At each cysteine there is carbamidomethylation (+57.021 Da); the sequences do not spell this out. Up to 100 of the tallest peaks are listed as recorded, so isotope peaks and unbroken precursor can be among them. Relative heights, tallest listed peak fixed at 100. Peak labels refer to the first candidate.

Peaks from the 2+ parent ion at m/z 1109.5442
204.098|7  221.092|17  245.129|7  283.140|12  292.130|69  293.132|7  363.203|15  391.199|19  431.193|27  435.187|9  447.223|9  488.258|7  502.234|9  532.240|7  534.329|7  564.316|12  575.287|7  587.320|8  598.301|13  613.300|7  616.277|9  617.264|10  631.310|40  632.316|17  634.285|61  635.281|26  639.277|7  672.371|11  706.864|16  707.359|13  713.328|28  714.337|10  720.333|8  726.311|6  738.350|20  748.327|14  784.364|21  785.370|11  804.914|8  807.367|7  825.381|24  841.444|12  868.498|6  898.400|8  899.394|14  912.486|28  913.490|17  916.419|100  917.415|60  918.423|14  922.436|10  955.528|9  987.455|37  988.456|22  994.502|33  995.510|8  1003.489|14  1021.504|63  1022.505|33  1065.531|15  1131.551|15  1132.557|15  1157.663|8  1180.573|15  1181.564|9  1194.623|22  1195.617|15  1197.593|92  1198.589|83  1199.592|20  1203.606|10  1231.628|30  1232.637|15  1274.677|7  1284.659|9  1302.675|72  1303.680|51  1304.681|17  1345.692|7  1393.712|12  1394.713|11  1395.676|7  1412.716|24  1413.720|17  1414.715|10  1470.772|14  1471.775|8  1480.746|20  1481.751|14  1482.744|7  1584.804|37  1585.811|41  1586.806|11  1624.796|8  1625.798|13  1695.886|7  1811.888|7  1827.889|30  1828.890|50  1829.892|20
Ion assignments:
204.098 y2
634.285 y6
748.327 y7
916.419 y9
987.455 y10
1197.593 y12
1393.712 y14
1480.746 y15
1827.889 y18
221.092 b2
292.130 b3
391.199 b4
488.258 b5
575.287 b6
738.350 b7
825.381 b8
922.436 b9
1021.504 b10
1231.628 b12
1302.675 b13
1470.772 b15
1584.804 b16
616.277 y6-H2O
617.264 y6-NH3
898.400 y9-H2O
899.394 y9-NH3
1180.573 y12-NH3
1625.798 y16-H2O
720.333 b7-H2O
807.367 b8-H2O
1003.489 b10-H2O
1284.659 b13-H2O
363.203 a4
1274.677 a13
245.129 internal PF
283.140 internal PAN
431.193 internal PFAD
435.187 internal PSYS
447.223 internal VPSY
502.234 internal PFADA
532.240 internal PSYSP
564.316 internal PLAPAN
598.301 internal PANPFA
631.310 internal PSYSPV
293.132 b3 13C
632.316 internal PSYSPV 13C
917.415 y9 13C
918.423 y9 13C2
988.456 y10 13C
1022.505 b10 13C
1198.589 y12 13C
1199.592 y12 13C2
1232.637 b12 13C
1303.680 b13 13C
1304.681 b13 13C2
1394.713 y14 13C
1471.775 b15 13C
1481.751 y15 13C
1482.744 y15 13C2
1585.811 b16 13C
1586.806 b16 13C2
1828.890 y18 13C
1829.892 y18 13C2
Ranked matches:
1. GYAVPSYSPVPLAPANPFADAN - 99%
Modifications: none; Formula: C103H148N24O31; Calculated monoisotopic mass: 2217.0742 Da; Mass error: -0.2 ppm; Explained intensity: 76%; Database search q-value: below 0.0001; Protein: Periplasmic oligopeptide-binding protein (oppA, A0A0D8FXN5); Organism: Ferrimicrobium acidiphilum; Measured neutral mass: 2217.074 Da; Termini: one end was not made by the enzyme

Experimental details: Species sampled: Ferrimicrobium acidiphilum DSM 19497. Peptides were produced with trypsin as the protease. Instrument = Orbitrap Fusion; fragmentation = HCD.